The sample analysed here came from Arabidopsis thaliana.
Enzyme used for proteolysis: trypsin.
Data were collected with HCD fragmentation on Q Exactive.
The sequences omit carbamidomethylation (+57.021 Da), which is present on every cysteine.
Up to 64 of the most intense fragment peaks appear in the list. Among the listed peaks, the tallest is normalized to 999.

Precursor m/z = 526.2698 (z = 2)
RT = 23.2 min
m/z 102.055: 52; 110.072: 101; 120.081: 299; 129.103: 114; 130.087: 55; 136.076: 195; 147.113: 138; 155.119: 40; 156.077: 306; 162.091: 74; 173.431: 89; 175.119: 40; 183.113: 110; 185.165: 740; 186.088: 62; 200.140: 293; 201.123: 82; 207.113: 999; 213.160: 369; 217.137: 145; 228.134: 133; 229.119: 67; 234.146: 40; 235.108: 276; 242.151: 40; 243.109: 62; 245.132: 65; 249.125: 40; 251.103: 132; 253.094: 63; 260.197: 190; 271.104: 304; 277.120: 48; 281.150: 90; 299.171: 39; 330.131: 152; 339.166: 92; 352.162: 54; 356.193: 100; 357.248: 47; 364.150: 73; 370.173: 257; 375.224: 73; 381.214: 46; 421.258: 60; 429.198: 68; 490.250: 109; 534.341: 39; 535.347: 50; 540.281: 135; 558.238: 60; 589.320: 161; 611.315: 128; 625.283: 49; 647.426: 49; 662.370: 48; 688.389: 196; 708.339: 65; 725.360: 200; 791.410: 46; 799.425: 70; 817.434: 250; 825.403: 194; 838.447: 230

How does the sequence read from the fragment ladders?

Precursor neutral mass is 1050.525 Da (m/z 526.2698, charge state 2+).

y series from the C-terminal end, starting value H2O + H+ (19.018):
y1 147.113: +128.095 = K
y2 260.197: +113.084 = L/I
y3 375.224: +115.027 = D
y4 490.250: +115.026 = D
y5 589.320: +99.070 = V
y6 688.389: +99.069 = V
y7 817.434: +129.045 = E
From the final y ion to the full peptide (MH+): 234.10 = possibly A + Y, or F + S, or H + P

In the b series, reading runs from the N-terminus and begins at a proton (1.007):
b2 235.108: +234.101 = possibly A + Y, or F + S, or H + P
b3 364.150: +129.042 = E

Combined: [234.101]EVVDDLK. These steps give only the mass of each gap. L stands for leucine or isoleucine, which have the same mass.

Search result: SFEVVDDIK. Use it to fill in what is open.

234.101: SF, 234.100 by calculation
Whole peptide: calculated 1050.523 Da, measured 1050.525.

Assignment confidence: very strong
Annotation: 102.06 [imm(E)], 120.08 [imm(F)], 129.10 [y1-H2O], 130.09 [y1-NH3], 147.11 [y1], 207.11 [a2], 235.11 [b2], 260.20 [y2], 330.13 [internal VDD], 364.15 [b3], 375.22 [y3], 429.20 [internal VVDD], 490.25 [y4], 589.32 [y5], 688.39 [y6], 799.43 [y7-H2O], 817.43 [y7]